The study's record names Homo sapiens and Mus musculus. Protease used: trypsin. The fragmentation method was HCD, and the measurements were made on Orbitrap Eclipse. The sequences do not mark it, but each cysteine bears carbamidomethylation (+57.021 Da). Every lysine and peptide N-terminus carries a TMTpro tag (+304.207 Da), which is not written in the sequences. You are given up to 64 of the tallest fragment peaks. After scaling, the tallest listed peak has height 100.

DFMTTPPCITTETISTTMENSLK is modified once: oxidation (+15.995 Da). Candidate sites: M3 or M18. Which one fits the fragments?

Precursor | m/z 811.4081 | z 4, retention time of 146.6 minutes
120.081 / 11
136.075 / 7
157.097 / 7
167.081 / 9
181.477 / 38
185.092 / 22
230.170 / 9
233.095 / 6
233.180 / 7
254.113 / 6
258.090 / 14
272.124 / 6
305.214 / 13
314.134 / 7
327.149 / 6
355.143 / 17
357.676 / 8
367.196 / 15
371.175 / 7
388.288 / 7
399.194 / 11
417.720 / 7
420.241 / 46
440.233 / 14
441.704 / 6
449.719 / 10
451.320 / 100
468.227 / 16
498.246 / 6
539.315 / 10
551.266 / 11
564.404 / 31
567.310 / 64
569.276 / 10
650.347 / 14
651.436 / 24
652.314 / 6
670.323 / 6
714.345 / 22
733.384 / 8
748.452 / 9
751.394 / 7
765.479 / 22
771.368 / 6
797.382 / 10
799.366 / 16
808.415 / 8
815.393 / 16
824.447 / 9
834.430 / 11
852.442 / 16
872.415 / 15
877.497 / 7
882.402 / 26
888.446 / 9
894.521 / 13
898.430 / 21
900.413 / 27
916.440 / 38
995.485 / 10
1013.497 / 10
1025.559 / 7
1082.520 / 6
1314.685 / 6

The modification is placed on M3, which gives DFM[Oxidation]TTPPCITTETISTTMENSLK. ion(s): b3 at 714.345, b4 at 815.393 and b5 at 916.440 | fits: M3 | does not fit: M18.

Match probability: 99%
Annotation: y1 = 451.320, b2 = 567.310, b1 = 420.241, b5 = 916.440, y2 = 564.404, y3 = 651.436, b3 = 714.345, y4 = 765.479, b5-H2O = 898.430, internal PPC = 355.143, internal PPCI = 468.227, b4 = 815.393, b5-CH4SO = 852.442, internal PC = 258.090, b3-CH4SO = 650.347, y5 = 894.521, whole tag = 305.214, imm. F = 120.081, a2 = 539.315, b6 = 1013.497, b4-H2O = 797.382, internal PPCIT = 569.276, b6-H2O = 995.485, a5 = 888.446, y4-NH3 = 748.452, b4-CH4SO = 751.394, internal PCI = 371.175, y6 = 1025.559, y5-NH3 = 877.497, y9 = 1314.685, internal PPCITT = 670.323, internal TM = 233.095